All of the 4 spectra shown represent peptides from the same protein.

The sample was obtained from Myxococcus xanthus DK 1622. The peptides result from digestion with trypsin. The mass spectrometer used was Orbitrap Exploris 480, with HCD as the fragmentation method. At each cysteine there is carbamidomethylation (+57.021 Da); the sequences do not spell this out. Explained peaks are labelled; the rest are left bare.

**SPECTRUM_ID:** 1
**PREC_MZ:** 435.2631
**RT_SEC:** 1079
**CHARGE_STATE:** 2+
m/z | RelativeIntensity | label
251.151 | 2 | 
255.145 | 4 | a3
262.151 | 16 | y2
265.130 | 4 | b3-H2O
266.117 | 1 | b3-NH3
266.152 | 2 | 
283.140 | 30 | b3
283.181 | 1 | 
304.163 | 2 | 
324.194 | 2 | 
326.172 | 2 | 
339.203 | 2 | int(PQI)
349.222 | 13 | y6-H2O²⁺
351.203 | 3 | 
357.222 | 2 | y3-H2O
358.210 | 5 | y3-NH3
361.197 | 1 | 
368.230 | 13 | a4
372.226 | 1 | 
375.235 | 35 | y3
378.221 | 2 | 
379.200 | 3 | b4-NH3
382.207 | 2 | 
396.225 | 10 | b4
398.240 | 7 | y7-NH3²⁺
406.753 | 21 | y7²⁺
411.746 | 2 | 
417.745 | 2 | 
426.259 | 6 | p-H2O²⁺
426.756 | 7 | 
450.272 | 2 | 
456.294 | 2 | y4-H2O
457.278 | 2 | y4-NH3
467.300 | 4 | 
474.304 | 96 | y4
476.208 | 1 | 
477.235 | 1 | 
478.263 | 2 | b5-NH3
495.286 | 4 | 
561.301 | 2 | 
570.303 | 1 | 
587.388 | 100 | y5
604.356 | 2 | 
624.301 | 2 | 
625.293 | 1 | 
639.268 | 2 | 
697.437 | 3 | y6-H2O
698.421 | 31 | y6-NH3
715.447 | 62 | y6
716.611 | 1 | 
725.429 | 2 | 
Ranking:
1. GPQIVLSR	99%

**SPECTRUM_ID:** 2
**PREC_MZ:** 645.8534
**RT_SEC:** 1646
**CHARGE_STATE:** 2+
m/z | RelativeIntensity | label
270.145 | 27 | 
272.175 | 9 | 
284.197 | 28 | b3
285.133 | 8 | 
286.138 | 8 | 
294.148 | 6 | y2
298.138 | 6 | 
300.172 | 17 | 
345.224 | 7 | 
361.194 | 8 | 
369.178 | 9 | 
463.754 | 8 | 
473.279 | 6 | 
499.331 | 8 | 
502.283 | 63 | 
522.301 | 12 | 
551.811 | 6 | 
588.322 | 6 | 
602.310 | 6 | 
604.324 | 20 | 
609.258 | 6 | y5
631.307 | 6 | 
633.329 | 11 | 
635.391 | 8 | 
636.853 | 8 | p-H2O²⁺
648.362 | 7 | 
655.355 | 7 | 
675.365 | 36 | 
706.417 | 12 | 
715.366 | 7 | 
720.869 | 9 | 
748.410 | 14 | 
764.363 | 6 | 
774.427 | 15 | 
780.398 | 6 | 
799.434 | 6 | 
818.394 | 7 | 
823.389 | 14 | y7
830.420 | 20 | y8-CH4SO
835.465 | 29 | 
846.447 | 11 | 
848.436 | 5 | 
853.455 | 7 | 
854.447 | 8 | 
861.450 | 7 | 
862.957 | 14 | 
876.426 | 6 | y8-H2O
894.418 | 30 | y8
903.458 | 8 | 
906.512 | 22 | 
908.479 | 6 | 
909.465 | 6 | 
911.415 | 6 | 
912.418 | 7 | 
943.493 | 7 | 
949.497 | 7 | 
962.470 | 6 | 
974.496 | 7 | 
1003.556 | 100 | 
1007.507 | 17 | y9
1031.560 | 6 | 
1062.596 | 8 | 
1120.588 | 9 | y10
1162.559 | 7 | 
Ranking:
1. AVLIATLEDAM[Oxidation]K	95%
Probably mixed in: GKANVYPMTAEVAMQLGR, charge 3, m/z 646.00; its peaks: 345.224 y3, 473.279 y4, 604.324 y5, 675.365 y6, 774.427 y7, 962.470 b9, 1162.559 b11

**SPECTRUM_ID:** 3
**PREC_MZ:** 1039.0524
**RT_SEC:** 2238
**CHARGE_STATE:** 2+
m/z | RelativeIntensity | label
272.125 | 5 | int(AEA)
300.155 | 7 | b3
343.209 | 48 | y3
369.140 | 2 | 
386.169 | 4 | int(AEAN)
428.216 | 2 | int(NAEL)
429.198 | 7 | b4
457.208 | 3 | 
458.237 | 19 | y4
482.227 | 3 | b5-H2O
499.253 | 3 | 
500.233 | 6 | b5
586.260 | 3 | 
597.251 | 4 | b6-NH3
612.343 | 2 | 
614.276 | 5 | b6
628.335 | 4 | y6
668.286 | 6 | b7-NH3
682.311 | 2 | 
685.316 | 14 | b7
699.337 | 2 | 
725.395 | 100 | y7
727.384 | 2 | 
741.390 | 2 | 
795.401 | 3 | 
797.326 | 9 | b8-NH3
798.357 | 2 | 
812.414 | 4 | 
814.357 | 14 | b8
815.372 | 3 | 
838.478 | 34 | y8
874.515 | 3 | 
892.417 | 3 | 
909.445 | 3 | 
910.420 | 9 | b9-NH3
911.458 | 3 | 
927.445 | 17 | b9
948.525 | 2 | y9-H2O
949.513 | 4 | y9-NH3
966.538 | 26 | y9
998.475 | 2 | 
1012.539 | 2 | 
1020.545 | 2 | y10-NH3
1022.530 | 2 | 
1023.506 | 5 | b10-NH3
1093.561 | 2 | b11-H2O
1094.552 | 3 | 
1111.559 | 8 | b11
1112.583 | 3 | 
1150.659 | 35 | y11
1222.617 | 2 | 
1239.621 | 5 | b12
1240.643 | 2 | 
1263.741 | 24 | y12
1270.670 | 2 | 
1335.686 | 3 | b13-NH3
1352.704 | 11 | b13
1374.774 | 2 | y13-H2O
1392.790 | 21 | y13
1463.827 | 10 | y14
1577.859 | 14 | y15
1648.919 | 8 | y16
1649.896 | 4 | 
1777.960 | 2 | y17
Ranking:
1. DIAEANAELLAQLPGIDPAR	99%

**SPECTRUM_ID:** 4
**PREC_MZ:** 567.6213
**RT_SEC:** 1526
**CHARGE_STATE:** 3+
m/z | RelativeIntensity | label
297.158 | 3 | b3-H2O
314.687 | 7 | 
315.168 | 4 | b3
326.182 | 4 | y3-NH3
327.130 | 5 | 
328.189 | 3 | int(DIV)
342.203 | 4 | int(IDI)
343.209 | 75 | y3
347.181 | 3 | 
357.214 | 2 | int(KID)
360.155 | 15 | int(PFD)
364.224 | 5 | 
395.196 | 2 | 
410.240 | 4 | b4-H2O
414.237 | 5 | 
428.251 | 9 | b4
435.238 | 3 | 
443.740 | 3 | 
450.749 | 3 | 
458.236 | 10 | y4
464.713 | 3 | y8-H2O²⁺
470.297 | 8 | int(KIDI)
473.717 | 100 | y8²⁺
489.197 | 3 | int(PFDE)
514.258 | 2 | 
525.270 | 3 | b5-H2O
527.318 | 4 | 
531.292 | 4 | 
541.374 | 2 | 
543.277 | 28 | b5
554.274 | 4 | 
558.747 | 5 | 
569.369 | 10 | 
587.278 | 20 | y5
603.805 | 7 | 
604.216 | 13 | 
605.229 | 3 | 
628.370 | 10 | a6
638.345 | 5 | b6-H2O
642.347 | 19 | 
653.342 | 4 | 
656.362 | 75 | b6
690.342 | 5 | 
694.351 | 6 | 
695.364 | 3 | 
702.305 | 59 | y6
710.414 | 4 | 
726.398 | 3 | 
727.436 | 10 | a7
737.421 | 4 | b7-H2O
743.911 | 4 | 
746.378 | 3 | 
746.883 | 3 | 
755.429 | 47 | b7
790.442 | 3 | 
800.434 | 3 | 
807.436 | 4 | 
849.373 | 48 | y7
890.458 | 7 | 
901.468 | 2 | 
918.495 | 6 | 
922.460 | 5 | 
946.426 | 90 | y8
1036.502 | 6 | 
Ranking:
1. GEKIDIVPFDEDPAR	99%

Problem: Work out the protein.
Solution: Transcription termination/antitermination protein NusA (nusA, Q1DAM8).

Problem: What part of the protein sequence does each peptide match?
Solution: AVLIATLEDAMK (28-39), GPQIVLSR (226-233), GEKIDIVPFDEDPAR (302-316), DIAEANAELLAQLPGIDPAR (413-432).

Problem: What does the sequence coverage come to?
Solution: 55 of its 566 residues (10%).